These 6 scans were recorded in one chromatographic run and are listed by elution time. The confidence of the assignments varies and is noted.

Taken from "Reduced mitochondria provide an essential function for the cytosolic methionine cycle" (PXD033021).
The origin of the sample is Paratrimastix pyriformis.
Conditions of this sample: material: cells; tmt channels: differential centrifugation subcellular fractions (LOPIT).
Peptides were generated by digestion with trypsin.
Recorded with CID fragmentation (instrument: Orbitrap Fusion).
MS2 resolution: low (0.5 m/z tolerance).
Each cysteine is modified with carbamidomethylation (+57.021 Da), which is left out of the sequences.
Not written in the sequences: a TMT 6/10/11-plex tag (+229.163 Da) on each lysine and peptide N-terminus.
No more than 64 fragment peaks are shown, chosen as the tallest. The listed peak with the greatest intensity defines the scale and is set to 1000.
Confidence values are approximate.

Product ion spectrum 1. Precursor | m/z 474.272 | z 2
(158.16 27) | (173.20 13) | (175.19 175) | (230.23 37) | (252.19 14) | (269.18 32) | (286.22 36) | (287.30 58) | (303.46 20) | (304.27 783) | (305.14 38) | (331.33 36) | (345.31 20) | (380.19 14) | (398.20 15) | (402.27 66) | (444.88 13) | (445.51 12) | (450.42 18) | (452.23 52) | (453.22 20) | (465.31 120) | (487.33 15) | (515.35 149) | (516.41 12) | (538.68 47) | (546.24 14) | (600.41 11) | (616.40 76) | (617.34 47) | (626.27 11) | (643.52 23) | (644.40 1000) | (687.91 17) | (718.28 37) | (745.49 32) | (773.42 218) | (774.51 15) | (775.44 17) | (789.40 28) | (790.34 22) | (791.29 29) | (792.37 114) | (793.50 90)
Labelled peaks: none
Leading candidate: unassigned

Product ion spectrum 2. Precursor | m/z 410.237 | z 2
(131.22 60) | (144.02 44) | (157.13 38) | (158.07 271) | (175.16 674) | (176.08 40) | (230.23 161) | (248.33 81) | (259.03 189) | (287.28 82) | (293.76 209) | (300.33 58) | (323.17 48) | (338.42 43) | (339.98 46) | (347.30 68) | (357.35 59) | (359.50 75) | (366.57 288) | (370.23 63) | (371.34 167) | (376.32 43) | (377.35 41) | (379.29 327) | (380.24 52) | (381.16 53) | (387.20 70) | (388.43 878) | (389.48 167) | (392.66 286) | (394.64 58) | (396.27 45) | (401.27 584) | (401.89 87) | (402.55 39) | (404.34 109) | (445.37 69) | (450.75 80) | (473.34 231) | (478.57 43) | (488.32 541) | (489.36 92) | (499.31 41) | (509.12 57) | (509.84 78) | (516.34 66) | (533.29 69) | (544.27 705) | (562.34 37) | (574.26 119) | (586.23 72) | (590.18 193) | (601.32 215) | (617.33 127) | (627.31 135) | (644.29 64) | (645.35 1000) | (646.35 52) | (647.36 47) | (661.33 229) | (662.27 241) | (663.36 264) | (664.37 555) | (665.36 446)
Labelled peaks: none
Leading candidate: unidentified

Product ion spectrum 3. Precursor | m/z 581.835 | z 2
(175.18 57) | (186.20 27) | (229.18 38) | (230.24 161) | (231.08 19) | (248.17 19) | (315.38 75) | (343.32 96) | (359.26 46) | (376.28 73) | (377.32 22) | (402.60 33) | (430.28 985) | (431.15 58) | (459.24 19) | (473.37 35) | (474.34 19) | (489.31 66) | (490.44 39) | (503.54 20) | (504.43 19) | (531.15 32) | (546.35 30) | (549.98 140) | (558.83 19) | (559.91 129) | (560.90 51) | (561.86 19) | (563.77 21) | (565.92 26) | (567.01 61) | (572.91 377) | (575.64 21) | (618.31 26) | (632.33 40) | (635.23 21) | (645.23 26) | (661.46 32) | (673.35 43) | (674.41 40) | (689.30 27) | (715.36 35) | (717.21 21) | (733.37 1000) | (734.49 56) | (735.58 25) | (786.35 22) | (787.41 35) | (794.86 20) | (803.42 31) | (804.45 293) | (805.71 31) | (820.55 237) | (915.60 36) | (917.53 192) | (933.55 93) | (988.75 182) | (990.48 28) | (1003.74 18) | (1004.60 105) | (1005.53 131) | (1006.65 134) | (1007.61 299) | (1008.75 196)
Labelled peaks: none
Leading candidate: no peptide assigned

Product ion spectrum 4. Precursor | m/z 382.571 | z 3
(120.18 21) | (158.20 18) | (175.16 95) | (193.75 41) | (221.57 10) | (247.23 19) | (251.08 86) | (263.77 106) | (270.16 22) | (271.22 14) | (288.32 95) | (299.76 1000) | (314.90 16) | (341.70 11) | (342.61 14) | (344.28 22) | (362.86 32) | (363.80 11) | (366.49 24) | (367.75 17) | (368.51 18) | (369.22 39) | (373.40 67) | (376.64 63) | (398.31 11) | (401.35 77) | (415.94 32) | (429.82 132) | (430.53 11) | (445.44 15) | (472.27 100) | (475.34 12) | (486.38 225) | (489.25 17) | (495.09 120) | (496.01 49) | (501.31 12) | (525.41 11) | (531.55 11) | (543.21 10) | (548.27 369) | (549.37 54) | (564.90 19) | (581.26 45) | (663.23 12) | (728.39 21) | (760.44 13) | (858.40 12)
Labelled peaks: 120.18 -> imm(F) | 175.16 -> y1 | 193.75 -> b1^2+ | 270.16 -> y2-H2O | 288.32 -> y2 | 299.76 -> b3^2+ | 373.40 -> b4^2+ | 376.64 -> p-H2O^3+ | 401.35 -> y3 | 429.82 -> b5^2+ | 486.38 -> b6^2+ | 548.27 -> y4 | 549.37 -> y4 isotope | 581.26 -> b3-NH3 | 728.39 -> b4-NH3
Leading candidate: RPDFLIR (confidence 95%)
PTMs: only the fixed ones; Taxon: Paratrimastix pyriformis; Order not fixed by the main ion series: P2-D3

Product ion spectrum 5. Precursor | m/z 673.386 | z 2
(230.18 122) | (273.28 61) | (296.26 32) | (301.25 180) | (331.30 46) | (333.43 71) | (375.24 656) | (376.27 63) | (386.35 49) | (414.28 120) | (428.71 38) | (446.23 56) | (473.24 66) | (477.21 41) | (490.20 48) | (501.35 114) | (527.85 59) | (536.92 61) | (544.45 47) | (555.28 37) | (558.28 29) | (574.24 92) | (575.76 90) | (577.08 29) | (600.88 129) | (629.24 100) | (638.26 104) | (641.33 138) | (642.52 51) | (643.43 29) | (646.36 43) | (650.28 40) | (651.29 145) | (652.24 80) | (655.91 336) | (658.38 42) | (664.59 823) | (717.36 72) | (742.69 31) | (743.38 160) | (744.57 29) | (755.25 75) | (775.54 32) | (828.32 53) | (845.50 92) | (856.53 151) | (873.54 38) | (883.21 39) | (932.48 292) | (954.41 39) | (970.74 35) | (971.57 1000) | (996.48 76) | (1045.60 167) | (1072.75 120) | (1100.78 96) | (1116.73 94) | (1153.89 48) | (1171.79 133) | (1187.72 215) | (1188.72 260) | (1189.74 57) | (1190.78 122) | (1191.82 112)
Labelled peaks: 273.28 -> a1 | 301.25 -> b1 | 375.24 -> y3 | 376.27 -> y3 isotope | 414.28 -> y9-H2O^2+ | 501.35 -> b3 | 544.45 -> a4 | 646.36 -> y6 | 664.59 -> p-H2O^2+ | 717.36 -> y7 | 845.50 -> y9 | 971.57 -> b9 | 1045.60 -> y11 | 1100.78 -> b10 | 1171.79 -> b11
Leading candidate: AVTAGASALEAR (confidence 30%) or RDHHVPTVR (confidence 20%)
More than one peptide fits the precursor and some of the fragments.

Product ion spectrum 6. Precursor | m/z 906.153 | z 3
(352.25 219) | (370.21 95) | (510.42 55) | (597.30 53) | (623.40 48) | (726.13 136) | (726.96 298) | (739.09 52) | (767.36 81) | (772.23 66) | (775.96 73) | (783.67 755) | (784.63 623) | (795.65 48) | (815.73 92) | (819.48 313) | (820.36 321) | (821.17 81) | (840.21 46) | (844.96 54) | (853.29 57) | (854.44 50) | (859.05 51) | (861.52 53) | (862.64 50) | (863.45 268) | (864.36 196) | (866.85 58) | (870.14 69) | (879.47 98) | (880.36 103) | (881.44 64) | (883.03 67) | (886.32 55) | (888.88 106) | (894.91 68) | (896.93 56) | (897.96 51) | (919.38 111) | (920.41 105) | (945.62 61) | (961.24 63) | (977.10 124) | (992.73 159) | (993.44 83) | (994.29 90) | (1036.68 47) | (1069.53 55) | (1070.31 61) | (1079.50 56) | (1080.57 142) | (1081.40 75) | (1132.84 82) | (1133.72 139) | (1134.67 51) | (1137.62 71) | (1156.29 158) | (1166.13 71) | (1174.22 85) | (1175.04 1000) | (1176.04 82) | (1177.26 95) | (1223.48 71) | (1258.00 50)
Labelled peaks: none
Leading candidate: unknown